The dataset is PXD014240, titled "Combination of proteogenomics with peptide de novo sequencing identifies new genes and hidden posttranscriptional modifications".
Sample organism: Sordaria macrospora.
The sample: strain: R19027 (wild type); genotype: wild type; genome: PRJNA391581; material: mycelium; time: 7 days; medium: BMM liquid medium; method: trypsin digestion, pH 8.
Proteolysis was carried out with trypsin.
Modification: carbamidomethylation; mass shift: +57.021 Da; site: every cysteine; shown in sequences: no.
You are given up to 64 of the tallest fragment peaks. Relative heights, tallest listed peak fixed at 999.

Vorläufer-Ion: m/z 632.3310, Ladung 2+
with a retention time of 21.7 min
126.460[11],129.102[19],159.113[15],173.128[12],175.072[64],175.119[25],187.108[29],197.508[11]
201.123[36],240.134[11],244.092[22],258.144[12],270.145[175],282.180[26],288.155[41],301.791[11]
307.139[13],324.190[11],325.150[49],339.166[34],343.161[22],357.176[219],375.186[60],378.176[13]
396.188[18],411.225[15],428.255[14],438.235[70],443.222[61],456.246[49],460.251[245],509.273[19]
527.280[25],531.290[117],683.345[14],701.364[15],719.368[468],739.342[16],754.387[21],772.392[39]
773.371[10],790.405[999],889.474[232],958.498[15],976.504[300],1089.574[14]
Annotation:
mz,ion
175.119,y1 +R
460.251,y4 +PST
531.290,y5 +A
719.368,y7 +ST
790.405,y8 +A
889.474,y9 +V
976.504,y10 +S
175.072,b2 +SS
288.155,b3 +L
375.186,b4 +S
443.222,y4-NH3
701.364,y7-H2O
772.392,y8-H2O
773.371,y8-NH3
958.498,y10-H2O
270.145,b3-H2O
357.176,b4-H2O
456.246,b5-H2O
527.280,b6-H2O
159.113,int SV-CO
173.128,int SL-CO
187.108,int SV
201.123,int SL
240.134,int SVA-H2O
258.144,int SVA
Peptide candidates:
* SSLSVASTAPSTR | 99%
Molecular formula: C51H90N16O21
Calculated mass: 1262.6466 Da
Explained intensity: 88%
Protein: MINDY deubiquitinase domain-containing protein (SMACR_04097, A0A8S8ZK77)
Position in protein: 870-882
Organism: Sordaria macrospora
Order not shown by the fragments: S7-T8, P10-T12